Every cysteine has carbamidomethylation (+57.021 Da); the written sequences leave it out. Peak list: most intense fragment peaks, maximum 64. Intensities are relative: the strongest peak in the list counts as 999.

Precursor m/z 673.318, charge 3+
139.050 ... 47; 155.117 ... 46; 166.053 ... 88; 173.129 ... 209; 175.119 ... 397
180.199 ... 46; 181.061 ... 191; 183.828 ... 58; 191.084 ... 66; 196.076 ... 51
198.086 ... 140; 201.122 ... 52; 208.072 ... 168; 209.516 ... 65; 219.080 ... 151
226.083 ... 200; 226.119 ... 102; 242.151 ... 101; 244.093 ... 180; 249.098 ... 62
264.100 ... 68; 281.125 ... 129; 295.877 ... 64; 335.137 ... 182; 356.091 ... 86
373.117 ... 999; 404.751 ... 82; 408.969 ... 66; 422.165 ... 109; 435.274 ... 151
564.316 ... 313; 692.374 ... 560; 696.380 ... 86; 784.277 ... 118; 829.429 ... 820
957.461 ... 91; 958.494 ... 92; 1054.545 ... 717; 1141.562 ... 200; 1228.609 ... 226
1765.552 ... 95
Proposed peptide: ENM[Oxidation]ASLQSSPQHQELFR (99%)
From protein: Very long-chain specific acyl-CoA dehydrogenase, mitochondrial (Acadvl, P50544)
Taxon: Mus musculus
Order not fixed by the main ion series: E1-N2, M3-Q7, P10-Q11, L15-F16
Peak identities:
173.129 → int. SL-CO
175.119 → y1
191.084 → int. M[Oxidation]A-CO
201.122 → int. SL
219.080 → int. M[Oxidation]A
226.083 → b2-H2O
226.119 → int. PQ
242.151 → int. LQ
244.093 → b2
373.117 → b3-H2O
435.274 → y3
564.316 → y4
692.374 → y5
829.429 → y6
1054.545 → y8
1228.609 → y10

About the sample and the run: The sample under study is from Mus musculus. Enzyme used for proteolysis: trypsin. Measured on Q Exactive. Multiply charged fragments may be listed at their singly charged m/z, since the data were charge-deconvoluted.